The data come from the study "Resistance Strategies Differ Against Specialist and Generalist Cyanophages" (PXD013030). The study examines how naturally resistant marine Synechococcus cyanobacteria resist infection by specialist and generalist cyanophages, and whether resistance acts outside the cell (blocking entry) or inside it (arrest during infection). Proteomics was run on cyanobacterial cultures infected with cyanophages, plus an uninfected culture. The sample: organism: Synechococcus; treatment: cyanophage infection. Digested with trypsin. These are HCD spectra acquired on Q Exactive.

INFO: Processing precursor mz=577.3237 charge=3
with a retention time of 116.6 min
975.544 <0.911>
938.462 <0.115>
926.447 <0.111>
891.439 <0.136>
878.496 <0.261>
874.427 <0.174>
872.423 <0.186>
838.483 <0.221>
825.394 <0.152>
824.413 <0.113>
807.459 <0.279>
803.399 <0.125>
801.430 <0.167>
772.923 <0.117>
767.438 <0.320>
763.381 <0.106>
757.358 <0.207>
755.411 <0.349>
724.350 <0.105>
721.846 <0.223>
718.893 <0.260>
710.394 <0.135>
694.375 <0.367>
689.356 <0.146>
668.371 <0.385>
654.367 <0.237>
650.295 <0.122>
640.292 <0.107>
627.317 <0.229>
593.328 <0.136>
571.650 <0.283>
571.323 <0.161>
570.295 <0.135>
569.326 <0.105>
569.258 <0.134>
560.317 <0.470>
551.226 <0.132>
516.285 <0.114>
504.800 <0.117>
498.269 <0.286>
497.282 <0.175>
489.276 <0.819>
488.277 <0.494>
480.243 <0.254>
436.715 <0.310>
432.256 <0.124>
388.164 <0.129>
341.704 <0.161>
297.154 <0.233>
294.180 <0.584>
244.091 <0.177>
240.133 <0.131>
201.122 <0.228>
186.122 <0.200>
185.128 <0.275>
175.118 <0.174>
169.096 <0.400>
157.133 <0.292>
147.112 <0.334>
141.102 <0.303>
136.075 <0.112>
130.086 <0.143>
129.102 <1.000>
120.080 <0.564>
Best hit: KGQAGQK(cam)PALTIGEFK, probability 55% or K(cam)GQAGQKPALTIGEFK, probability 10% or something unlisted, probability 35%
Localization is not certain.
Peak assignments for the first candidate:
mz,ion
120.080,F immonium
129.102,y1-H2O
130.086,y1-NH3
147.112,y1
157.133,internal-AL-CO
169.096,b2-NH3
185.128,internal-AL
186.122,b2
294.180,y2
297.154,b3-NH3
480.243,y4
488.277,y9++
560.317,b11-H2O++
569.326,b11++
570.295,b6
571.323,p-H2O+++
571.650,p-NH3+++
593.328,y5
654.367,b13++
694.375,y6
718.893,b14++
755.411,b7
772.923,y14++
801.430,y15++
807.459,y7
878.496,y8
975.544,y9